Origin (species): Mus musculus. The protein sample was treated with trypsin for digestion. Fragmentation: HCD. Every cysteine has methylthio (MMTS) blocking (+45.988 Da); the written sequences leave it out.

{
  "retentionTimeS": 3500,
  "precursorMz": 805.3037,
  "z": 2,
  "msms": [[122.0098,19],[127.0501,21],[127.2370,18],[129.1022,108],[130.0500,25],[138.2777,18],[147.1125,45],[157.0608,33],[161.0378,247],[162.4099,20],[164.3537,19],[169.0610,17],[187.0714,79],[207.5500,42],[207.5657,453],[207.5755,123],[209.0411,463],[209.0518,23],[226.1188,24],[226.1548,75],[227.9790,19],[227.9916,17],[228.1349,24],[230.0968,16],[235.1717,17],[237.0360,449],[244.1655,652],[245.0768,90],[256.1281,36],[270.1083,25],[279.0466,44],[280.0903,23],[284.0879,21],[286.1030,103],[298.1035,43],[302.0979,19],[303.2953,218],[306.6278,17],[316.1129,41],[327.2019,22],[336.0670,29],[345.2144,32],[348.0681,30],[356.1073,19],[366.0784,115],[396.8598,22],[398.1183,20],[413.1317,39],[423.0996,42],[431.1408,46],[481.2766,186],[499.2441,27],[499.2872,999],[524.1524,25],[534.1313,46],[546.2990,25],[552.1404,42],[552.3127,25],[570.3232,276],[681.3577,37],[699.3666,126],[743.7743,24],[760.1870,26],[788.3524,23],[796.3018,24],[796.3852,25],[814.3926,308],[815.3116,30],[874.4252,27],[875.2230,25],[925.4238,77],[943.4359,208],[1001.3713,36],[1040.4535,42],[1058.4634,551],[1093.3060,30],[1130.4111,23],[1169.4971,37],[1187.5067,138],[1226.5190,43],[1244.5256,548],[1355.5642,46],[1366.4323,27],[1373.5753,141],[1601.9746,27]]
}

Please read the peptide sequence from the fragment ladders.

For the precursor at m/z 805.3037 in charge state 2+, the neutral mass is 1608.593 Da.

From the C-terminus, the y series, with water plus one proton (19.018) as its origin:
y1 147.1125: +128.0947 = K
y2 244.1655: +97.0530 = P
y3 345.2144: +101.0489 = T
y5 499.2872: +154.0728 = possibly G + P
y6 570.3232: +71.0360 = A
y7 699.3666: +129.0434 = E
y8 814.3926: +115.0260 = D
y9 943.4359: +129.0433 = E
y10 1058.4634: +115.0275 = D
y11 1187.5067: +129.0433 = E
y12 1244.5256: +57.0189 = G
y13 1373.5753: +129.0497 = E
Subtract the last y ion from the whole peptide (MH+): 236.02 = possibly C(+45.99) + S

b ions read from the N-terminal end; the starting point is a proton (1.007):
b2 237.0360: +236.0287 = possibly C(+45.99) + S
b3 366.0784: +129.0424 = E
b4 423.0996: +57.0212 = G
b5 552.1404: +129.0408 = E
b? 1366.4323: +814.2919 = a gap of unknown composition
MH+ minus water minus the last b ion: 225.16 = possibly K + P

Combined: {236.0287}EGEDEDEA{154.0728}TPK. These steps give only the mass of each gap.

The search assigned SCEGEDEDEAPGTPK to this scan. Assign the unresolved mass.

The gap of 236.0287 is SC(mmts), calculated 236.029.
The gap of 154.0728 is PG, calculated 154.074.
Peptide mass: 1608.592 Da (calculated).

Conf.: very strong
Fragment matches:
129.1022: y1-H2O+
147.1125: y1+
169.0610: int EG-H2O
187.0714: int EG
209.0411: a2+
226.1188: int APG
226.1548: y2-H2O+
237.0360: b2+
244.1655: y2+
245.0768: int ED
256.1281: int PGT
279.0466: int CE
284.0879: int GED-H2O
298.1035: int EGE-H2O
302.0979: int GED
316.1129: int EGE
327.2019: y3-H2O+
336.0670: int CEG
345.2144: y3+
348.0681: b3-H2O+
366.0784: b3+
423.0996: b4+
431.1408: int EGED
481.2766: y5-H2O+
499.2872: y5+
534.1313: b5-H2O+
552.1404: b5+
552.3127: y6-H2O+
570.3232: y6+
681.3577: y7-H2O+
699.3666: y7+
796.3018: precursor-H2O++
796.3852: y8-H2O+
814.3926: y8+
925.4238: y9-H2O+
943.4359: y9+
1040.4535: y10-H2O+
1058.4634: y10+
1093.3060: b10-H2O+
1169.4971: y11-H2O+
1187.5067: y11+
1226.5190: y12-H2O+
1244.5256: y12+
1355.5642: y13-H2O+
1366.4323: b13+
1373.5753: y13+